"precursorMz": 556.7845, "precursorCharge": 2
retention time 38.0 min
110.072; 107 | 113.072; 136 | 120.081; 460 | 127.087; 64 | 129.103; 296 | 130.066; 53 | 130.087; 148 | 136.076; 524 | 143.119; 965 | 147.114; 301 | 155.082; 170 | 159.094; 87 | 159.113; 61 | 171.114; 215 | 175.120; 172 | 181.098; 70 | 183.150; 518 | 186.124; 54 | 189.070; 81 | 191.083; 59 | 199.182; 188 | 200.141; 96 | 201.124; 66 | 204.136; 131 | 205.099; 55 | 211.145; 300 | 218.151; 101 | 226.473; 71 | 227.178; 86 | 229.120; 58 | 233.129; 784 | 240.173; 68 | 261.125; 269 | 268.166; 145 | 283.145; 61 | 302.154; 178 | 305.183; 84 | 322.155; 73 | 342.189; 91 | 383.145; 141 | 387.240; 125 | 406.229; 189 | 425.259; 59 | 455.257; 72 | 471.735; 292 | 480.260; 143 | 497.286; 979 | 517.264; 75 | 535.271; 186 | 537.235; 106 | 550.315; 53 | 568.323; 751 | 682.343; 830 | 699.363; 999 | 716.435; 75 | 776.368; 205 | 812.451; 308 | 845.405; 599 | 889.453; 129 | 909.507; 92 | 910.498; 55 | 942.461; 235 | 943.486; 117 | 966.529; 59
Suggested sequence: GIPYFETSAK (prob. 99%)
Elemental formula: C52H77N11O16 | Calculated monoisotopic mass: 1111.5550 Da | Intensity explained: 42% | Bonds covered: 8 of 9 | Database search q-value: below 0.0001 | Order not fixed by the main ion series: G1-I2
Peak assignments: immonium F 120.08 | y1-H2O 129.10 | y1-NH3 130.09 | immonium Y 136.08 | a2 143.12 | y1 147.11 | b2 171.11 | y2-H2O 200.14 | y2-NH3 201.12 | y2 218.15 | a3 240.17 | b3 268.17 | y3 305.18 | y4 406.23 | y8²⁺ 471.74 | y5-H2O 517.26 | y5 535.27 | internal PYFE 537.24 | y6 682.34 | y7 845.41 | y8 942.46
Likely interfering peptide: FGPLMAPPQR/2 at m/z 557.30, with y1 175.12 | b2 205.10 | y4 497.29 | y5 568.32 | y6 699.36 | y7 812.45

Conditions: Proteolytic enzyme: trypsin. Fragment ions were generated by HCD.